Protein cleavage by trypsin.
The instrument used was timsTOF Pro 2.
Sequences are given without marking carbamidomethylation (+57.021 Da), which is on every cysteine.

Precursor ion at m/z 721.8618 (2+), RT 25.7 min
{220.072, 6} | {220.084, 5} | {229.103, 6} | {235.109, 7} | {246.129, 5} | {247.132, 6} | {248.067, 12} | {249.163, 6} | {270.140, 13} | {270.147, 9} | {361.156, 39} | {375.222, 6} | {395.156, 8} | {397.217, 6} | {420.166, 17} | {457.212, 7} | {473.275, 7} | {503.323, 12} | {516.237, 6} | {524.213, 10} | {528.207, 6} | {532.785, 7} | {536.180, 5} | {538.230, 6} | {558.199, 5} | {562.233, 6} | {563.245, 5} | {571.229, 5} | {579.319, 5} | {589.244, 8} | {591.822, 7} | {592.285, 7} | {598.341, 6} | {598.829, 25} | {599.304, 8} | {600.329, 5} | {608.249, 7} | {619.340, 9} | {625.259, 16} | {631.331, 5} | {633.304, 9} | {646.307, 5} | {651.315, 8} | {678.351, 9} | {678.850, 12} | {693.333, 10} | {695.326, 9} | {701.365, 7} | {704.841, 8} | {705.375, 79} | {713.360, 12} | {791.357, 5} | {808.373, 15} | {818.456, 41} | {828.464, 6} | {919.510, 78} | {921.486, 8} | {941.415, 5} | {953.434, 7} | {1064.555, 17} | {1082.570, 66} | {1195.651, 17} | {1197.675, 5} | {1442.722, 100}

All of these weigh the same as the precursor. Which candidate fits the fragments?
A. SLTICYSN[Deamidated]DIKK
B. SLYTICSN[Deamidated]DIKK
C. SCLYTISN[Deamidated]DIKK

Choice C (SCLYTISN[Deamidated]DIKK).

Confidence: very likely, 95%
Peak labels: 503.32 -> y4 | 705.38 -> y6 +SN[Deamidated] | 818.46 -> y7 +I | 919.51 -> y8 +T | 1082.57 -> y9 +Y | 1195.65 -> y10 +L | 598.34 -> y10^2+ | 678.35 -> y11^2+ +C | 248.07 -> b2 +SC | 361.16 -> b3 +L | 524.21 -> b4 +Y | 625.26 -> b5 +T | 600.33 -> y5-H2O | 1064.56 -> y9-H2O | 532.79 -> y9-H2O^2+ | 220.07 -> a2 | 713.36 -> precursor-NH3^2+ | 1442.72 -> precursor | 538.23 -> internal CLYT | 678.85 -> y11^2+ M+1